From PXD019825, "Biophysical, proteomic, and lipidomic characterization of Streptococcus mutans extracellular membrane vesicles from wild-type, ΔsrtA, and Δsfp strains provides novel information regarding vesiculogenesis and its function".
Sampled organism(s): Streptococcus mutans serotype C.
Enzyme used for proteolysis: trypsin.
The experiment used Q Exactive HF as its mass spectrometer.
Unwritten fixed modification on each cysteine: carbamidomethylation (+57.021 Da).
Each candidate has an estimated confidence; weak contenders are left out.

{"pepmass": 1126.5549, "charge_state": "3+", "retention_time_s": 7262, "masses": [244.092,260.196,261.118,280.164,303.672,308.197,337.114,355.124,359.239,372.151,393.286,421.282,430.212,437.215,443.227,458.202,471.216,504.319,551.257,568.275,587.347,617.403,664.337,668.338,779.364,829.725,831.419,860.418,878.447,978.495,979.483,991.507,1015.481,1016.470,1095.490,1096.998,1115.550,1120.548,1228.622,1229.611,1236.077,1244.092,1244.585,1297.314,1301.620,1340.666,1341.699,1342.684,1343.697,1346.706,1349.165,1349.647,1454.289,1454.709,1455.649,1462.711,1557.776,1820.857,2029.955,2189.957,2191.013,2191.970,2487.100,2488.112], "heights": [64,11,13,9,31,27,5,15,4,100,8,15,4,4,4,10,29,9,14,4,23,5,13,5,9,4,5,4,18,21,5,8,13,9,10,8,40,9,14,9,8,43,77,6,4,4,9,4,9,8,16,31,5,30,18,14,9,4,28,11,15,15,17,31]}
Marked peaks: y3 +ALR at 359.239; y5 +EV at 587.347; y7 +ED at 831.419; y8 +F at 978.495; y9 +H at 1115.550; y10 +I at 1228.622; y11 +L at 1341.699; y13 +SE at 1557.776; y17 at 2029.955; y17++ at 1015.481; y18 +C at 2189.957; y18++ at 1095.490; y21++ +PTV at 1244.092; y23++ +PI at 1349.165; b2 +DQ at 244.092; b3 +Q at 372.151; b4 +V at 471.216; b5 +P at 568.275; b16 at 1820.857; b3-NH3 at 355.124; b6-NH3 at 664.337; p-H2O+++ at 1120.548; internal PLP at 308.197; internal PLPI at 421.282; internal PTVC at 458.202; internal PIPTVC at 668.338; y21++ iso1 at 1244.585
Best candidate: DQQVPLPIPTVCPSCQSELIHFEDEVALR
Chance of being right: 99%
Calculated monoisotopic mass: 3376.6432 Da
Matched intensity: 60%
Bond coverage: 16 of 28
From protein: DNA ligase (ligA, Q8DT49)
Position in protein: 384-412
Species: Streptococcus mutans
Observed mass: 3376.643 Da